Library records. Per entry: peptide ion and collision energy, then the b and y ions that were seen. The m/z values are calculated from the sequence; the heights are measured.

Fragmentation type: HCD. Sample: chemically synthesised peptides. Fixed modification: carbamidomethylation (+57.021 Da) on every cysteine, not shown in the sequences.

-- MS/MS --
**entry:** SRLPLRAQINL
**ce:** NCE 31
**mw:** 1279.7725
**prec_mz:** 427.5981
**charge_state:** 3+
|MZ|I(rel)|ion|
|---|---|---|
|132.10|1647|y1|
|244.14|835|b2|
|357.22|1266|b3|
|362.23|514|b6^2|
|397.75|1431|b7^2|
|461.78|9999|b8^2|
|462.78|775|y8^2|
|518.32|1516|b9^2|
|575.35|3654|b10^2|

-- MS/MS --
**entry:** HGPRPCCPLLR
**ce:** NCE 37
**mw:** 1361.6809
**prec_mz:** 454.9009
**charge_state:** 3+
|MZ|I(rel)|ion|
|---|---|---|
|175.12|6161|y1|
|195.09|2866|b2|
|224.62|327|b4^2|
|288.20|652|y2|
|401.29|361|y3|
|433.18|1352|b7^2|
|458.23|716|y7^2|
|481.71|467|b8^2|
|498.34|3034|y4|
|536.28|586|y8^2|
|584.81|3452|y9^2|
|613.32|9999|y10^2|
|658.37|1192|y5|
|818.40|873|y6|
|915.45|4675|y7|

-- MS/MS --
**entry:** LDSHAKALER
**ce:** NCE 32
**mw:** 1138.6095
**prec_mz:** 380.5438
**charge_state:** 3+
|MZ|I(rel)|ion|
|---|---|---|
|175.12|3083|y1|
|209.13|52|y3^2|
|227.11|86|b4^2|
|229.12|609|b2|
|304.16|1070|y2|
|308.69|143|y5^2|
|316.15|35|b3|
|344.21|258|y6^2|
|362.19|30|b7^2|
|412.74|6152|y7^2|
|417.25|1911|y3|
|418.73|26|b8^2|
|453.21|74|b4|
|456.26|4160|y8^2|
|483.26|51|b9^2|
|488.28|5366|y4|
|513.77|6889|y9^2|
|524.25|80|b5|
|616.38|6533|y5|
|687.41|9999|y6|
|723.38|161|b7|
|824.47|403|y7|

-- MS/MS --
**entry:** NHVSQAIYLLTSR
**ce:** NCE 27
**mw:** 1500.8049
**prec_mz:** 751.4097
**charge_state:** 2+
|MZ|I(rel)|ion|
|---|---|---|
|175.12|234|y1|
|252.11|9999|b2|
|262.15|257|y2|
|351.18|6899|b3|
|363.20|909|y3|
|438.21|1029|b4|
|457.23|40|b8^2|
|476.28|785|y4|
|513.77|31|b9^2|
|566.27|620|b5|
|570.31|32|b10^2|
|589.37|790|y5|
|637.31|1147|b6|
|694.39|2240|y12^2|
|750.39|980|b7|
|752.43|2119|y6|
|865.51|1599|y7|
|913.45|418|b8|
|936.55|2215|y8|
|1026.54|403|b9|
|1064.61|1499|y9|
|1139.62|273|b10|
|1151.64|9345|y10|
|1240.67|34|b11|
|1250.71|5180|y11|
|1327.70|32|b12|
|1387.77|34|y12|

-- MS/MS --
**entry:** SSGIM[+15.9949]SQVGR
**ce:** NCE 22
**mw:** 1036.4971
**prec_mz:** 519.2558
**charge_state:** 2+
|MZ|I(rel)|ion|
|---|---|---|
|175.07|1905|b2|
|175.12|532|y1|
|232.09|1919|b3|
|232.14|3974|y2|
|331.21|2325|y3|
|345.18|3415|b4|
|347.17|1985|y6^2|
|403.71|2030|y7^2|
|432.22|7958|y8^2|
|459.27|1254|y4|
|475.74|2942|y9^2|
|492.21|1905|b5|
|546.30|5717|y5|
|579.24|275|b6|
|693.33|9999|y6|
|707.30|568|b7|
|806.37|1260|b8|
|863.44|2590|y8|
|950.47|68|y9|

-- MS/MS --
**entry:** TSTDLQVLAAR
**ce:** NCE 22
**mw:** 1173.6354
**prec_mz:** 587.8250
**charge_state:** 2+
|MZ|I(rel)|ion|
|---|---|---|
|175.12|1316|y1|
|189.09|5810|b2|
|246.16|3083|y2|
|290.13|455|b3|
|317.19|6830|y3|
|385.75|663|y7^2|
|405.16|3149|b4|
|430.28|7397|y4|
|443.26|134|y8^2|
|493.79|6166|y9^2|
|518.25|2961|b5|
|529.35|7641|y5|
|537.30|1534|y10^2|
|646.30|1888|b6|
|657.40|9999|y6|
|745.37|1863|b7|
|770.49|3281|y7|
|858.46|1239|b8|
|885.52|3584|y8|
|929.49|583|b9|
|986.56|5473|y9|
|1000.53|220|b10|
|1073.59|325|y10|

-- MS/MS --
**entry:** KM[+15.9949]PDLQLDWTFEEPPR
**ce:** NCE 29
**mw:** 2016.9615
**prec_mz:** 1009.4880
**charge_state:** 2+
|MZ|I(rel)|ion|
|---|---|---|
|276.14|5810|b2|
|369.22|9999|y3|
|488.22|1570|b4|
|498.27|1341|y4|
|842.44|1159|b7|
|871.92|8837|y14^2|
|1061.51|5458|y8|
|1176.53|4951|y9|
|1289.62|4411|y10|
|1417.67|2213|y11|
|1530.76|1423|y12|
|1742.84|7738|y14|

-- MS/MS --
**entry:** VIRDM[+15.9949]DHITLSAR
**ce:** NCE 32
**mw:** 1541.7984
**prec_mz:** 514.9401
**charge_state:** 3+
|MZ|I(rel)|ion|
|---|---|---|
|175.12|1110|y1|
|213.16|172|b2|
|246.16|115|y2|
|316.17|401|b5^2|
|333.19|716|y3|
|369.26|109|b3|
|373.68|114|b6^2|
|399.24|1165|y7^2|
|442.21|3403|b7^2|
|446.27|1700|y4|
|456.75|251|y8^2|
|484.29|490|b4|
|498.75|685|b8^2|
|530.27|244|y9^2|
|547.32|9999|y5|
|549.27|407|b9^2|
|587.78|212|y10^2|
|631.32|116|b5|
|660.40|3064|y6|
|665.83|191|y11^2|
|722.37|208|y12^2|
|746.35|1187|b6|
|797.46|211|y7|
|883.41|1384|b7|

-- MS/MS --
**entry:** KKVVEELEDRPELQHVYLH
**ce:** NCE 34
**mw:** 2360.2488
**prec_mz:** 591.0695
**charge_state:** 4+
|MZ|I(rel)|ion|
|---|---|---|
|129.10|6752|b2^2|
|156.08|9999|y1|
|228.17|255|b4^2|
|257.20|866|b2|
|269.16|1647|y2|
|334.68|1213|y5^2|
|356.27|526|b3|
|431.24|280|y10^3|
|432.22|2114|y3|
|455.33|321|b4|
|469.58|563|y11^3|
|531.29|1632|y4|
|550.29|512|y13^3|
|568.30|412|y9^2|
|593.30|321|y14^3|
|611.00|732|b15^3|
|636.31|378|y15^3|
|644.02|364|b16^3|
|646.35|342|y10^2|
|668.35|966|y5|
|669.34|661|y16^3|
|702.36|343|y17^3|
|703.86|551|y11^2|
|713.42|275|b6|
|726.89|924|b12^2|
|745.06|911|y18^3|
|768.38|908|y12^2|
|783.43|1066|b13^2|
|824.93|893|y13^2|
|847.46|1937|b14^2|
|889.45|856|y14^2|
|915.99|298|b15^2|
|953.97|2091|y15^2|
|1003.50|916|y16^2|
|1038.54|181|y8|